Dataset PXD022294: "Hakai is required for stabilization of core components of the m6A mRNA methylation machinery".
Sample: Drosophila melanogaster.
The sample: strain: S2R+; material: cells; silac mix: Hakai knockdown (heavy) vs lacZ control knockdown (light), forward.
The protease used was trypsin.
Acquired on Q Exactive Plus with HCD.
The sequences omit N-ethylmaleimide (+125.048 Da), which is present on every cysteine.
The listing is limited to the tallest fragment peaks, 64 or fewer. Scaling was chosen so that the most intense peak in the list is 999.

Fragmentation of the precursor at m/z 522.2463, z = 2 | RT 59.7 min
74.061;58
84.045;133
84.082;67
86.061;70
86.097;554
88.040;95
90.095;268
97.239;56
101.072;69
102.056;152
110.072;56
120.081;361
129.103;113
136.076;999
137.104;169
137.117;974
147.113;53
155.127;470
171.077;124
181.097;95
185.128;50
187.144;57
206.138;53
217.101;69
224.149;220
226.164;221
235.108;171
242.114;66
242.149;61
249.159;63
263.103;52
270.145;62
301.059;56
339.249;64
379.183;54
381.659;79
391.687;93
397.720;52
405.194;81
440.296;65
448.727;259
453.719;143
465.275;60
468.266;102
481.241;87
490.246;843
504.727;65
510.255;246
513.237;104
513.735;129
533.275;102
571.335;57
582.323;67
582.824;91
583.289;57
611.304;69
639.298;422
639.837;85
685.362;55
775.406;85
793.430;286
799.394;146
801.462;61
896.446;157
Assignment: M[Oxidation]PCMTIAK[Label:13C(6)15N(2)], near certain
Modified residues: oxidation on M1 and a heavy SILAC label on K8
Theoretical neutral mass: 1042.4741 Da
Mass error: +3.8 ppm
Share of listed intensity explained: 42%
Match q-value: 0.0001
Source protein: Heat shock protein 60A (Hsp60A, O02649)
Protein positions: 470-477
Taxon: Drosophila melanogaster
Neutral mass: 1042.478 Da
Matched peaks:
74.061;58 "Imm-T"
84.045;133 "?"
84.082;67 "?"
86.061;70 "?"
86.097;554 "Imm-L/I"
88.040;95 "?"
90.095;268 "?"
97.239;56 "?"
101.072;69 "?"
102.056;152 "?"
110.072;56 "?"
120.081;361 "?"
129.103;113 "?"
136.076;999 "?"
137.104;169 "?"
137.117;974 "y1-H2O+"
147.113;53 "?"
155.127;470 "y1+"
171.077;124 "?"
181.097;95 "b2-CH4SO+"
185.128;50 "?"
187.144;57 "?"
206.138;53 "?"
217.101;69 "a2+"
224.149;220 "?"
226.164;221 "y2+"
235.108;171 "?"
242.114;66 "?"
242.149;61 "?"
249.159;63 "?"
263.103;52 "?"
270.145;62 "?"
301.059;56 "?"
339.249;64 "y3+"
379.183;54 "?"
381.659;79 "?"
391.687;93 "y6-NH3++"
397.720;52 "?"
405.194;81 "?"
440.296;65 "y4+"
448.727;259 "y7++"
453.719;143 "?"
465.275;60 "?"
468.266;102 "?"
481.241;87 "?"
490.246;843 "parent-CH4SO++"
504.727;65 "?"
510.255;246 "?"
513.237;104 "parent-H2O++"
513.735;129 "parent-NH3++"
533.275;102 "?"
571.335;57 "y5+"
582.323;67 "?"
582.824;91 "?"
583.289;57 "?"
611.304;69 "?"
639.298;422 "?"
639.837;85 "?"
685.362;55 "?"
775.406;85 "?"
793.430;286 "?"
799.394;146 "y6+"
801.462;61 "?"
896.446;157 "y7+"